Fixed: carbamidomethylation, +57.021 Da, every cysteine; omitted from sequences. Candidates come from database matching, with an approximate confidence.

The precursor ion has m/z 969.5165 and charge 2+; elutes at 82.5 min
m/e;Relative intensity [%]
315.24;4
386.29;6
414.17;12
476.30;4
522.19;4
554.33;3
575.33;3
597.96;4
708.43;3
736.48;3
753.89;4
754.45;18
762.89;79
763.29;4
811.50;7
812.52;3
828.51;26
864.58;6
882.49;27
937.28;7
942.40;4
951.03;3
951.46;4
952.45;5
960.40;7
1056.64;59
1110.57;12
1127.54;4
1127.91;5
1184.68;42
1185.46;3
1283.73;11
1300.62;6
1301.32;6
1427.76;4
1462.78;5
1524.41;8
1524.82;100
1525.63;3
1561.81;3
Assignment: AVSGVPGSVGAPMPGVVVETK
Confidence in the match: confident
PTMs: none | Formula: C85H144N22O27S | Calculated mass: 1937.0292 Da | Matched intensity: 84% | Cleavages seen: 11 of 20 | Protein match: Pyruvate carboxylase (AB1Y20_000691, A0AB34K658) | Organism: Prymnesium parvum | Neutral mass: 1937.018 Da | Order not fixed by the main ion series: A1-G4, G7-S8, P12-M13, P14-V16, E19-K21
Assignments: 476.30 = y4; 575.33 = y5; 828.51 = y8; 1056.64 = y10; 1127.54 = y11; 1184.68 = y12; 1283.73 = y13; 1427.76 = y15; 1524.82 = y16; 762.89 = y16++; 315.24 = b4; 414.17 = b5; 754.45 = b9; 882.49 = b11; 1110.57 = b13; 1462.78 = b17; 1561.81 = b18; 753.89 = y16-H2O++; 736.48 = b9-H2O; 864.58 = b11-H2O; 386.29 = a5; 951.46 = a12; 1525.63 = y16 13C

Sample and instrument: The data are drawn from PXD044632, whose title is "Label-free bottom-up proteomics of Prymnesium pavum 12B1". Species of origin: Prymnesium parvum. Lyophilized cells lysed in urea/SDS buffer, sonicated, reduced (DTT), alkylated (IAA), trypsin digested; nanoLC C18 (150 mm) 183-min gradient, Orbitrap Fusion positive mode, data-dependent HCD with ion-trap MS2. Sample conditions: strain: 12B1; material: lyophilized cell pellet; extract: tryptic peptides (urea/SDS lysate). The proteins underwent trypsin digestion. For these measurements the instrument was Orbitrap Fusion and fragmentation was done by CID. Fragment tolerance: 0.5 m/z.